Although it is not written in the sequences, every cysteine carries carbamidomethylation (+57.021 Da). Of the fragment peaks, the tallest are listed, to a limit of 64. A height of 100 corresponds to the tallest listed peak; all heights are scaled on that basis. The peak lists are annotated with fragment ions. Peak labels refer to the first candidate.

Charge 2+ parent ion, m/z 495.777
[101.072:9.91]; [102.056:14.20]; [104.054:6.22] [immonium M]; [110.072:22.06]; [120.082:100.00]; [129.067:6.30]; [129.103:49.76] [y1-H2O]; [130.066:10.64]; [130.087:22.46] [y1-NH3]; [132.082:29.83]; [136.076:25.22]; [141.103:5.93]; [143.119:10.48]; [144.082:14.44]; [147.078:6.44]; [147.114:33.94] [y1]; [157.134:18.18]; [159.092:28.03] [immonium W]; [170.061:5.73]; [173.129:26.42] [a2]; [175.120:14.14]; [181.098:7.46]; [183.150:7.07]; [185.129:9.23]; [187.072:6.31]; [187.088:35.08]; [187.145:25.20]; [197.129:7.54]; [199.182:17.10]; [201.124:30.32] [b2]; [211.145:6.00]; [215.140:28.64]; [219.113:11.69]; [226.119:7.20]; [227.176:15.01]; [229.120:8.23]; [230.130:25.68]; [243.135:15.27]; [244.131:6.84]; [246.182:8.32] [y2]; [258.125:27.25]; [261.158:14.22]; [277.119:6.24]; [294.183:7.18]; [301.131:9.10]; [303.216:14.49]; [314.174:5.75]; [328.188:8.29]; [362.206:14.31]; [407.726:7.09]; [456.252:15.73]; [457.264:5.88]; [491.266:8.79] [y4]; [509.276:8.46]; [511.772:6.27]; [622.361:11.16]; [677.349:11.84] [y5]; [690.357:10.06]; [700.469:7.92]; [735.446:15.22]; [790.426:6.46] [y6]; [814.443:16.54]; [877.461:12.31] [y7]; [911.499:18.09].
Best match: LSLWNMVK (99%)
Modifications: none | Chemical formula: C46H75N11O11S | Intensity explained: 24% | Backbone bonds with an ion: 6 of 7 | Source protein: Uncharacterized protein (CAALFM_C304620CA, Q5ANI3) | Organism: Candida albicans | Order taken from the database: N5-M6

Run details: Origin (species): Candida albicans. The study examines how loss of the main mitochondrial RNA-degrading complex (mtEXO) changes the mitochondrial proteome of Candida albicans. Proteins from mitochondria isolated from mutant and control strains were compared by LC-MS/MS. Sample details: material: isolated mitochondria; extract: FASP trypsin digest. Protease used: trypsin. Peptides were fragmented with HCD and the spectra were recorded on LTQ Orbitrap Elite.